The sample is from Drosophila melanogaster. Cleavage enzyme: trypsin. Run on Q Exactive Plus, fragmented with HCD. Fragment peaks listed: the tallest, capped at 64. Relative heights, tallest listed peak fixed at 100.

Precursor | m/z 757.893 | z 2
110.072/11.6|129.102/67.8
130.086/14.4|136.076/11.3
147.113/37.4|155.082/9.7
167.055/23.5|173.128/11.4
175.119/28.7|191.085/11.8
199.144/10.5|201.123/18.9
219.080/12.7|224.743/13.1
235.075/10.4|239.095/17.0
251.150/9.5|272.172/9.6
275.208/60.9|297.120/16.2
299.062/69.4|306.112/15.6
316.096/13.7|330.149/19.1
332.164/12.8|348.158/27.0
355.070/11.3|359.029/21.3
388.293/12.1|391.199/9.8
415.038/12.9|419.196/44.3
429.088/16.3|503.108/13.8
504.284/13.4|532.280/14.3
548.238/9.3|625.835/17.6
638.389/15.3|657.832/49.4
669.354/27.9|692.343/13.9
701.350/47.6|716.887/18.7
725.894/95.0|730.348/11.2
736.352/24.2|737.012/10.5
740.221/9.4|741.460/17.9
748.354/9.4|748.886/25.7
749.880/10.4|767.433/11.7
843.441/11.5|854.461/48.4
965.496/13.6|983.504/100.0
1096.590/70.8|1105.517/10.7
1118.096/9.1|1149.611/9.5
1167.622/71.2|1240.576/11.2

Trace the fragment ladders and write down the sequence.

The 2+ precursor at m/z 757.893 corresponds to a neutral mass of 1513.771 Da.

y series read C-terminus first; origin at water plus a proton (19.018):
y1 147.113: +128.095 = K
y2 275.208: +128.095 = K
y3 388.293: +113.085 = L/I
y5 638.389: +250.096 = perhaps S + Y (order unknown)
y6 767.433: +129.044 = E
y7 854.461: +87.028 = S
y8 983.504: +129.043 = E
y9 1096.590: +113.086 = L/I
y10 1167.622: +71.032 = A
How far from the last y ion to MH+? 347.16 = a gap of unknown composition

b series, N-terminal residue first, counted from a proton (1.007):
b2 201.123: +200.116 = perhaps L/I + S, or T + V (order unknown)
b3 348.158: +147.035 = M(+15.99)
b4 419.196: +71.038 = A
b5 532.280: +113.084 = L/I
b7 748.354: +216.074 = perhaps D + T, or E + S (order unknown)
b 1240.576: +492.222 = a gap of unknown composition
Last b -> MH+ - H2O (whole peptide): 256.19 = a mass that would fit K + K

That gives <200.116>M[Oxidation]ALESE<250.096>LKK; these steps do not settle the rest. Each L may be isoleucine.

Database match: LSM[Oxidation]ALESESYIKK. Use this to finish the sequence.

LS accounts for the 200.116 gap (calc. 200.116).
SY accounts for the 250.096 gap (calc. 250.095).
The peptide's calculated mass is 1513.770 Da.

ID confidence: 0.99
Annotated peaks: 983.504 [y8] | 725.894 [prec-CH4SO++] | 1167.622 [y10] | 1096.590 [y9] | 129.102 [y1-H2O] | 275.208 [y2] | 657.832 [y11++] | 854.461 [y7] | 701.350 [y12++] | 419.196 [b4] | 147.113 [y1] | 669.354 [y12-CH4SO++] | 348.158 [b3] | 748.886 [prec-H2O++] | 330.149 [b3-H2O] | 201.123 [b2] | 625.835 [y11-CH4SO++] | 306.112 [int. SM[Oxidation]A] | 638.389 [y5] | 130.086 [y1-NH3] | 532.280 [b5] | 692.343 [y12-H2O++] | 965.496 [y8-H2O] | 504.284 [a5] | 332.164 [int. M[Oxidation]AL] | 219.080 [int. M[Oxidation]A] | 388.293 [y3] | 191.085 [int. M[Oxidation]A-CO] | 767.433 [y6] | 173.128 [a2] | 136.076 [imm. Y] | 730.348 [b7-H2O] | 1240.576 [b11] | 235.075 [int. SM[Oxidation]] | 391.199 [a4] | 1149.611 [y10-H2O] | 748.354 [b7]